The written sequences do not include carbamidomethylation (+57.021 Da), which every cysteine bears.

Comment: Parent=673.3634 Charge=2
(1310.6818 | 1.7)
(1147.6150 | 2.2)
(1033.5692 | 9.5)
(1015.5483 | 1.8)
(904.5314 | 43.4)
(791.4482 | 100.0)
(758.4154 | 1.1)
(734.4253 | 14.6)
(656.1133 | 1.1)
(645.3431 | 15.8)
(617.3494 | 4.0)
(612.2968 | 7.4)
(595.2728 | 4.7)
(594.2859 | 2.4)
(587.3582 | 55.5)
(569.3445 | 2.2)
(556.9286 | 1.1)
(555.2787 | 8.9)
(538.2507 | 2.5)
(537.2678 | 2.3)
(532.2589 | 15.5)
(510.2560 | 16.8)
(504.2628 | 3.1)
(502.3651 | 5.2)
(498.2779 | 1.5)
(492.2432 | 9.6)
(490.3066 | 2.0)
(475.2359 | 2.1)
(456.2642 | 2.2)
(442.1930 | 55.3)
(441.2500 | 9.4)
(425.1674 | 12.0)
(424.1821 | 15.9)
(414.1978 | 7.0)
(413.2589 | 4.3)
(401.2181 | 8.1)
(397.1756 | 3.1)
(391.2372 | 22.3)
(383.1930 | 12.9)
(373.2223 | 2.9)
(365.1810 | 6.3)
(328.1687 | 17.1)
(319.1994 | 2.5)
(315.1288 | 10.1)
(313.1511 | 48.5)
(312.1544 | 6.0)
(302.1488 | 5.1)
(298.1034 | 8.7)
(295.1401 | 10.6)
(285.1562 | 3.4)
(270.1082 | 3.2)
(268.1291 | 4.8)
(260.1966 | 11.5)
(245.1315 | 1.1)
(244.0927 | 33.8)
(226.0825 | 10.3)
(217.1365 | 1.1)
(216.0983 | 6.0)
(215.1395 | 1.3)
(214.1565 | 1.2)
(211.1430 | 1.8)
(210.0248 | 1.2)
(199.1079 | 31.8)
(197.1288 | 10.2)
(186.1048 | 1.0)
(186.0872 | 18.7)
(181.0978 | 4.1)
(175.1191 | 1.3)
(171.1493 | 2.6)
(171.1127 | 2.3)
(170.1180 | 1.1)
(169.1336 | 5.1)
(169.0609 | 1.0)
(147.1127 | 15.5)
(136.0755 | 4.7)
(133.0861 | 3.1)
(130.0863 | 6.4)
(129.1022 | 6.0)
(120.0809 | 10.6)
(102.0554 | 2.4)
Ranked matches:
- [Formyl]-VANEIGFPVMIK (likely, 75%)
- anything else (long shot, 25%)
Measured neutral mass: 1344.712 Da
Explained peaks: 147.1127 is y1, 260.1966 is y2, 391.2372 is y3, 490.3066 is y4, 587.3582 is y5, 734.4253 is y6, 791.4482 is y7, 904.5314 is y8, 1033.5692 is y9, 1147.6150 is y10, 199.1079 is b2, 313.1511 is b3, 442.1930 is b4, 555.2787 is b5, 612.2968 is b6, 129.1022 is y1-18, 130.0863 is y1-17, 181.0978 is b2-18, 295.1401 is b3-18, 424.1821 is b4-18, 425.1674 is b4-17, 537.2678 is b5-18, 538.2507 is b5-17, 594.2859 is b6-18, 595.2728 is b6-17, 171.1127 is a2, 285.1562 is a3, 414.1978 is a4, 169.1336 is internal PV-28, 186.0872 is internal AN, 197.1288 is internal PV, 216.0983 is internal NE-28, 217.1365 is internal MI-28, 226.0825 is internal NE-18, 244.0927 is internal NE, 245.1315 is internal MI, 302.1488 is internal GFP, 315.1288 is internal ANE, 328.1687 is internal PVM, 401.2181 is internal GFPV, 441.2500 is internal PVMI, 475.2359 is internal FPVM, 102.0554 is imm. E, 120.0809 is imm. F

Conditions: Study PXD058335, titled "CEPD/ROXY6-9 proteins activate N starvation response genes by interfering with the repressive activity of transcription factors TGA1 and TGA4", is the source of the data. The material is from Arabidopsis thaliana. Sample details: strain: Col-0; material: root; treatment: biotin 150 µM, 1 h; extract: streptavidin pull-down of biotinylated proteins. The digest was prepared with trypsin. Mass spectrometer: Q Exactive HF. Note that fragments of known charge are reported as if singly charged.